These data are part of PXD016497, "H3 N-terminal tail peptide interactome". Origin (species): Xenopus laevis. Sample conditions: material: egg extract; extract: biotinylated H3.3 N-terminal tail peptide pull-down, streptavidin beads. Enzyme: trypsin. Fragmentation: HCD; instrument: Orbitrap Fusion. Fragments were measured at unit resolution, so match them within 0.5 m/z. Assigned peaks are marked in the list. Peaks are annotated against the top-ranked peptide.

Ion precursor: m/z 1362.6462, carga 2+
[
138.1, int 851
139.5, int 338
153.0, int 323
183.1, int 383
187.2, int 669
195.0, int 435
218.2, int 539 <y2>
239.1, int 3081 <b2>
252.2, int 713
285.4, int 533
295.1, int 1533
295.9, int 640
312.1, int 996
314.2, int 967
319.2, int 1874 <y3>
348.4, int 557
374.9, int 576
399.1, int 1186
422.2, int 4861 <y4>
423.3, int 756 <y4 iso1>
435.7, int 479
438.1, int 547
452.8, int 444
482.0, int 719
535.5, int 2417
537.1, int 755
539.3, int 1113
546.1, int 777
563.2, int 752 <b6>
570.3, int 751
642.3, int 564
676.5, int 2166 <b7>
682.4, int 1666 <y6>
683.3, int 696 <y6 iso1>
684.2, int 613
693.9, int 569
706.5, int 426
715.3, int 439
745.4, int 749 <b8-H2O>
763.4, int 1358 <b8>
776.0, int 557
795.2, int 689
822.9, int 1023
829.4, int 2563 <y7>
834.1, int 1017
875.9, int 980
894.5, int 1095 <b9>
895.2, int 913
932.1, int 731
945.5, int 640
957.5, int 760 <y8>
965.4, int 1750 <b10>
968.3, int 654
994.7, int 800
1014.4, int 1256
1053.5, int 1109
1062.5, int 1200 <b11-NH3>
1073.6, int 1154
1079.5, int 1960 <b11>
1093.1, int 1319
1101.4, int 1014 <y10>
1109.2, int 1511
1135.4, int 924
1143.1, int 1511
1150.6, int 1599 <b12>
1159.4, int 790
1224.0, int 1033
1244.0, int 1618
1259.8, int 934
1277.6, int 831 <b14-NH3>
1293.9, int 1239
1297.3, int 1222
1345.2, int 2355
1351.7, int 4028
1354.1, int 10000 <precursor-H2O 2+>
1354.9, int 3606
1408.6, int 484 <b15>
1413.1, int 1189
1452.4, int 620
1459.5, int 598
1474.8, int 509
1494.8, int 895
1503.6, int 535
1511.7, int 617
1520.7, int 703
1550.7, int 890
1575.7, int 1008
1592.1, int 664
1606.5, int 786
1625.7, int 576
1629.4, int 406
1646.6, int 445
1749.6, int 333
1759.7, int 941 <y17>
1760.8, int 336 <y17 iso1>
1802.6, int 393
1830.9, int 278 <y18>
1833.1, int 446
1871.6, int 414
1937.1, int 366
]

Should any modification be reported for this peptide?
No, none.

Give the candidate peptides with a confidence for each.
HTGPGILSMANAGSNTNGSQFFICTAK
Certainty: very strong

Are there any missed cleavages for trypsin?
No, none.

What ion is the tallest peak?
The signal at m/z 1354.1 corresponds to precursor-H2O 2+, namely the whole peptide after loss of water.

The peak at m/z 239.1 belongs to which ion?
For m/z 239.1, the assignment is b2: the first 2 residues (HT), charge 1+.

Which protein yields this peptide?
Peptidyl-prolyl cis-trans isomerase (ppia.S, Q8AVP8), residues 92 to 118; it is shared, with other genes numbering 1.